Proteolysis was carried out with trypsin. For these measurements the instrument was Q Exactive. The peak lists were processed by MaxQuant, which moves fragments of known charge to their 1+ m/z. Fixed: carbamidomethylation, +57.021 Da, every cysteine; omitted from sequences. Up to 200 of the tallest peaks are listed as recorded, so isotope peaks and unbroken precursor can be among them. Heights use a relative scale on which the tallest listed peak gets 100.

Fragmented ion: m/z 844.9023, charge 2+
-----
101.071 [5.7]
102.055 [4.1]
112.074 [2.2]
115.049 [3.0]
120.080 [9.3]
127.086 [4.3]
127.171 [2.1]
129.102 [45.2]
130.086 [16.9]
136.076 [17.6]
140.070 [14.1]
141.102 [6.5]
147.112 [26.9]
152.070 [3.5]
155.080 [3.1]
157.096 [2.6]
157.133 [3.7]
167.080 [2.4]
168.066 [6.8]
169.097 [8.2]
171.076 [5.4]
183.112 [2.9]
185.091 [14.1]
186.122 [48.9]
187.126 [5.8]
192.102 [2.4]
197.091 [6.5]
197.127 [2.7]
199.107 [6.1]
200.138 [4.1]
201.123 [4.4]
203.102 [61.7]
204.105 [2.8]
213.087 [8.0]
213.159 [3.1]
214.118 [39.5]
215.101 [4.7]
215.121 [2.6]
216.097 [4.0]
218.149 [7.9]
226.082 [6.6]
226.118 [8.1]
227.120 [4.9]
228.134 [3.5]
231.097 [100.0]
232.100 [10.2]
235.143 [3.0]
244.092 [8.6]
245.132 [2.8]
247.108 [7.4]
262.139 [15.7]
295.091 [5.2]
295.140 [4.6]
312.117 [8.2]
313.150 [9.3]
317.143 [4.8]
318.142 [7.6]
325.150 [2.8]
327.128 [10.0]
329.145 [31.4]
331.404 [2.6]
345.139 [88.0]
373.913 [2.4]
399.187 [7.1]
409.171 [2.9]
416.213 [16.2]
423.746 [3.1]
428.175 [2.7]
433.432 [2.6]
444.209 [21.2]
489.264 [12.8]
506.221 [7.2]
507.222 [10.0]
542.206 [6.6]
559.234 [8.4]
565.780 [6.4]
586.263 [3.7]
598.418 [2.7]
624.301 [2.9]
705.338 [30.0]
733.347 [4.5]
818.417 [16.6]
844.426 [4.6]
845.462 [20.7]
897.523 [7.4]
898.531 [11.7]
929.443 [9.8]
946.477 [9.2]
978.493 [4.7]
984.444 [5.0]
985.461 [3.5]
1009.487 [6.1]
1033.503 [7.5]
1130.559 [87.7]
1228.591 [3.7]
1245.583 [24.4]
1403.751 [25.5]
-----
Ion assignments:
147.112,y1
262.139,y2
489.264,y4
705.338,y6
818.417,y7
946.477,y8
1033.503,y9
1130.559,y10
565.780,y10^2+
1245.583,y11
231.097,b2
345.139,b3
444.209,b4
559.234,b5
984.444,b9
129.102,y1-H2O
130.086,y1-NH3
929.443,y8-NH3
213.087,b2-H2O
327.128,b3-H2O
542.206,b5-NH3
203.102,a2
317.143,a3
416.213,a4
157.096,internal PS-CO
167.080,internal PS-H2O
183.112,internal LS-H2O
185.091,internal PS
186.122,internal NV-CO
200.138,internal NL-CO
201.123,internal LS
214.118,internal NV
215.101,internal VD
216.097,internal SQ
226.082,internal EN-H2O
228.134,internal NL
244.092,internal EN
295.140,internal PSQ-H2O
313.150,internal PSQ
329.145,internal NVD
399.187,internal VDPS
428.175,internal DPSQ
101.071,immonium Q
102.055,immonium E
187.126,internal NV-CO isotope
204.105,a2 isotope
215.121,internal NV isotope
232.100,b2 isotope
Best candidate: TENVDPSQLSENLDK
Assignment confidence: 99%
Calculated monoisotopic mass: 1687.7901 Da
Error: -0.0 ppm
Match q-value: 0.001
Measured neutral mass: 1687.790 Da
Termini: one end was not made by the enzyme
Stretches of unproven order: T1-E2, S10-E11, N12-L13